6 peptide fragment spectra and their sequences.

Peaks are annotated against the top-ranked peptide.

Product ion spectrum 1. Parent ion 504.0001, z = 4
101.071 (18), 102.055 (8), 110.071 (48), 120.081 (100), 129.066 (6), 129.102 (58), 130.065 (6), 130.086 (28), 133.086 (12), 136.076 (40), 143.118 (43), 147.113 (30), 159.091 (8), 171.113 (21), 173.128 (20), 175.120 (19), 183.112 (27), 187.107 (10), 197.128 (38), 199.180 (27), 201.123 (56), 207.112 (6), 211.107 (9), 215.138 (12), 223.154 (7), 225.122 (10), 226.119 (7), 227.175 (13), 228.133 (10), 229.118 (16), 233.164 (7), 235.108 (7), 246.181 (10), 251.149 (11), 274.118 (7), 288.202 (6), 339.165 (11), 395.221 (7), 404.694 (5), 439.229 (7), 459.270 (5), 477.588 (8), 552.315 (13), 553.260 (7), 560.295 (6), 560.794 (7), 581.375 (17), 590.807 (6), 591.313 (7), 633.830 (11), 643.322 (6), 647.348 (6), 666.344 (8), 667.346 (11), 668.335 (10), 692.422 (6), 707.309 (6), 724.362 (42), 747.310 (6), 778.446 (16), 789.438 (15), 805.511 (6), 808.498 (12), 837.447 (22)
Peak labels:
- 147.113: y1
- 246.181: y2
- 789.438: y7
- 395.221: y7²⁺
- 459.270: y8²⁺
- 560.295: y10²⁺
- 633.830: y11²⁺
- 129.102: y1-H2O
- 130.086: y1-NH3
- 225.122: b2-H2O
- 102.055: a1
- 215.138: a2
- 101.071: imm. Q
- 110.071: imm. H
- 120.081: imm. F
- 560.794: y10²⁺ 13C
Putative IDs:
* ELDNQFFSDKPTHAHVK (prob. 90%)
Chemical formula: C90H133N25O28 | Precursor error: -1.9 ppm | Bond coverage: 6 of 16 | Precursor neutral mass: 2011.971 Da

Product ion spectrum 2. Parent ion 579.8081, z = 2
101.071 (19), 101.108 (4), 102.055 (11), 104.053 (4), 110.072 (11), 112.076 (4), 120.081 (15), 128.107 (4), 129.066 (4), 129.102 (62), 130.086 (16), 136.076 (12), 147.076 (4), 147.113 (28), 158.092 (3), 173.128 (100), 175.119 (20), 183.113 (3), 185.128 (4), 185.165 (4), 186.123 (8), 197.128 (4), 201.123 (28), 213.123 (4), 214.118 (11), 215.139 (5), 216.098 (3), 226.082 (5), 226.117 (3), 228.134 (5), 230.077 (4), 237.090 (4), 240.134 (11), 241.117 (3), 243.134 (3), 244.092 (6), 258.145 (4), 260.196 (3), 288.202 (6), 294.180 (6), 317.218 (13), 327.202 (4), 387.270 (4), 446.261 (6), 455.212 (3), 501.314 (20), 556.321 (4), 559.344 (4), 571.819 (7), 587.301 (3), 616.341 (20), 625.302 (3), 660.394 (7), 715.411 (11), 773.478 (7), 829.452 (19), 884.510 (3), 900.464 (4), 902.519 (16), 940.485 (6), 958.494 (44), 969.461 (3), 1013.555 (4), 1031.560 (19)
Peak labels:
- 175.119: y1
- 288.202: y2
- 387.270: y3
- 501.314: y4
- 616.341: y5
- 715.411: y6
- 829.452: y7
- 958.494: y8
- 201.123: b2
- 158.092: y1-NH3
- 940.485: y8-H2O
- 183.113: b2-H2O
- 173.128: a2
- 186.123: int(NV-CO)
- 214.118: int(NV)
- 216.098: int(EN-CO)
- 226.082: int(EN-H2O)
- 230.077: int(DN)
- 244.092: int(EN)
- 327.202: int(NVL)
- 102.055: imm. E
Putative IDs:
* TVENVDNVLR (prob. 99%)
Chemical formula: C48H83N15O18 | Precursor error: -2.1 ppm | Bond coverage: 8 of 9 | Precursor neutral mass: 1157.602 Da

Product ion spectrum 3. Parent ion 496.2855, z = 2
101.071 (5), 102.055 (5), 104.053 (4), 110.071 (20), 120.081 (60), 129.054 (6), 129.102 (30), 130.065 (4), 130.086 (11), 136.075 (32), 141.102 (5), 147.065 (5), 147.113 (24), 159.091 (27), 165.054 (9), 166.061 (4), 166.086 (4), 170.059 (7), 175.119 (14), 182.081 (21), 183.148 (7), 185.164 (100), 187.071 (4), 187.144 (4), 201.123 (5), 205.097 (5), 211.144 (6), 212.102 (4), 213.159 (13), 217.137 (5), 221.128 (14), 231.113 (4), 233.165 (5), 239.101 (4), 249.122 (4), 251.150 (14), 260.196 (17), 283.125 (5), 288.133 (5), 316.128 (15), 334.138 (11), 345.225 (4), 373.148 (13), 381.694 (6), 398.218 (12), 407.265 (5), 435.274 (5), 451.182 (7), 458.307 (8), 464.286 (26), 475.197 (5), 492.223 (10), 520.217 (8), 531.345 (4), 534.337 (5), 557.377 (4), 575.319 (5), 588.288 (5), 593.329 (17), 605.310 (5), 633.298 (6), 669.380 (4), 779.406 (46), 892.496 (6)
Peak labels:
- 147.113: y1
- 260.196: y2
- 407.265: y3
- 464.286: y4
- 593.329: y5
- 779.406: y6
- 892.496: y7
- 213.159: b2
- 129.102: y1-H2O
- 130.086: y1-NH3
- 575.319: y5-H2O
- 381.694: y6-NH3²⁺
- 185.164: a2
- 187.071: int(EG)
- 205.097: int(GF)
- 288.133: int(WE-CO)
- 316.128: int(WE)
- 334.138: int(EGF)
- 373.148: int(WEG)
- 520.217: int(WEGF)
- 102.055: imm. E
- 120.081: imm. F
- 159.091: imm. W
Putative IDs:
* VIWEGFLK (prob. 99%)
Chemical formula: C50H74N10O11 | Precursor error: +2.6 ppm | Bond coverage: 7 of 7 | Precursor neutral mass: 990.556 Da

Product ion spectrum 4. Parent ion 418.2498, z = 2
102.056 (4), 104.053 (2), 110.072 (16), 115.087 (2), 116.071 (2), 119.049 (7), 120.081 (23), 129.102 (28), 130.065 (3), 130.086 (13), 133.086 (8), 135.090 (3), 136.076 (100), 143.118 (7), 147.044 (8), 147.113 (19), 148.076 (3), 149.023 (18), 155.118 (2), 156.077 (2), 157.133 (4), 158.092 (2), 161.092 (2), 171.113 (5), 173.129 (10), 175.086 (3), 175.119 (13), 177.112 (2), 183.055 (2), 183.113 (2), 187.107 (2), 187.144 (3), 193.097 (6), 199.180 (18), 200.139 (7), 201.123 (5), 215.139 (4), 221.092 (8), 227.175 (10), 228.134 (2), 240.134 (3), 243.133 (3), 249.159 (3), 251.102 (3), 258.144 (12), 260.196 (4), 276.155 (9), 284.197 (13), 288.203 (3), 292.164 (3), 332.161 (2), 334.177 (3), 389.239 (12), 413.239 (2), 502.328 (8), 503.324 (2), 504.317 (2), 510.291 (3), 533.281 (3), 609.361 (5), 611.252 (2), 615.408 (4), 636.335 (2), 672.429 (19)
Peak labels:
- 147.113: y1
- 276.155: y2
- 389.239: y3
- 502.328: y4
- 615.408: y5
- 672.429: y6
- 221.092: b2
- 334.177: b3
- 129.102: y1-H2O
- 130.086: y1-NH3
- 258.144: y2-H2O
- 193.097: a2
- 143.118: int(GL-CO)
- 171.113: int(GL)
- 199.180: int(LL-CO)
- 215.139: int(LE-CO)
- 227.175: int(LL)
- 243.133: int(LE)
- 284.197: int(GLL)
- 102.056: imm. E
- 136.076: imm. Y
Putative IDs:
* YGLLLEK (prob. 99%)
Chemical formula: C40H66N8O11 | Precursor error: -0.1 ppm | Bond coverage: 6 of 6 | Precursor neutral mass: 834.485 Da

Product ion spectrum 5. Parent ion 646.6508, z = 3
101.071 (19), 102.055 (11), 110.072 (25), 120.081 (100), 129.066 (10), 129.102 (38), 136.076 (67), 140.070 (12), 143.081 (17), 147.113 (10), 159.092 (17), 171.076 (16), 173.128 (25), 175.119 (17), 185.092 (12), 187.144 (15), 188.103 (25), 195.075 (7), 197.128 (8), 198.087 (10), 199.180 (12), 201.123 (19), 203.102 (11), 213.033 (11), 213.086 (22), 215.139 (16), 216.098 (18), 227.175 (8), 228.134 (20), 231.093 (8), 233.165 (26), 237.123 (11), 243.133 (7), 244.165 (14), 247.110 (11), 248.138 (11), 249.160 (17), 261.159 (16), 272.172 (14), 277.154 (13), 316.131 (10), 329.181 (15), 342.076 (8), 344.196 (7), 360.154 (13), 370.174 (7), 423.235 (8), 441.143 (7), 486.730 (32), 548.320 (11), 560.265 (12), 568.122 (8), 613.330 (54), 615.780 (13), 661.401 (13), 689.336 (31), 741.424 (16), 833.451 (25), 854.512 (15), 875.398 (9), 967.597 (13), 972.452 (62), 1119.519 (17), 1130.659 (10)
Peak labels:
- 175.119: y1
- 423.235: y3
- 689.336: y5
- 875.398: y7
- 972.452: y8
- 486.730: y8²⁺
- 1119.519: y9
- 560.265: y9²⁺
- 615.780: y10-NH3²⁺
- 213.086: b2-H2O
- 360.154: b3-H2O
- 102.055: a1
- 203.102: a2
- 329.181: int(TVQ)
- 101.071: imm. Q
- 110.072: imm. H
- 120.081: imm. F
Putative IDs:
* ETFLTVQFPADHEFTR (prob. 90%)
Chemical formula: C89H128N22O27 | Precursor error: -0.7 ppm | Bond coverage: 6 of 15 | Precursor neutral mass: 1936.931 Da

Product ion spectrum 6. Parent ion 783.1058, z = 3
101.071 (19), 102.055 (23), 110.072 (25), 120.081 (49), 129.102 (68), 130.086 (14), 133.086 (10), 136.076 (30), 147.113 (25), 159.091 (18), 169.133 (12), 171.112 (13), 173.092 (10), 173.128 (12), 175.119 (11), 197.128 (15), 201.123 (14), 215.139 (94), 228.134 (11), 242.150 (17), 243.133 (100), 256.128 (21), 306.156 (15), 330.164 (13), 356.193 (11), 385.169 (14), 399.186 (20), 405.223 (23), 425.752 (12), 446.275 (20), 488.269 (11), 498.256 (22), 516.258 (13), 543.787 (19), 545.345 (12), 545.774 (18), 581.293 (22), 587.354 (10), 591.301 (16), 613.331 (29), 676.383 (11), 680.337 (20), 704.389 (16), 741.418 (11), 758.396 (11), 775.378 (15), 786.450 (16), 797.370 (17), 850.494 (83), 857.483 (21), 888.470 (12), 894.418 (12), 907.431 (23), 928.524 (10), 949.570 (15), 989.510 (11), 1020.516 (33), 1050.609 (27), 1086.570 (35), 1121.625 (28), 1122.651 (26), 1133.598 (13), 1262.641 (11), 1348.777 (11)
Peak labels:
- 147.113: y1
- 446.275: y3
- 545.345: y4
- 850.494: y7
- 425.752: y7²⁺
- 949.570: y8
- 1050.609: y9
- 1121.625: y10
- 1348.777: y12
- 243.133: b2
- 330.164: b3
- 516.258: b5
- 758.396: b7
- 129.102: y1-H2O
- 130.086: y1-NH3
- 786.450: y14-H2O²⁺
- 399.186: b4-H2O
- 498.256: b5-H2O
- 215.139: a2
- 488.269: a5
- 169.133: int(VP-CO)
- 173.092: int(AT)
- 173.128: int(TV-CO)
- 197.128: int(VP)
- 201.123: int(TV)
- 228.134: int(NL)
- 242.150: int(LQ)
- 306.156: int(PAH)
- 356.193: int(LQN)
- 405.223: int(VPAH)
- 591.301: int(PAHVW)
- 704.389: int(PAHVWL)
- 101.071: imm. Q
- 102.055: imm. E
- 110.072: imm. H
- 159.091: imm. W
Putative IDs:
* IESSVLELQNLATVPAHVWLK (prob. 99%)
Chemical formula: C108H175N27O31 | Precursor error: +0.4 ppm | Bond coverage: 12 of 20 | Precursor neutral mass: 2346.296 Da

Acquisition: Species: Drosophila melanogaster. Enzymatic digestion was performed using trypsin. Tandem mass spectra were obtained on Q Exactive by means of HCD fragmentation.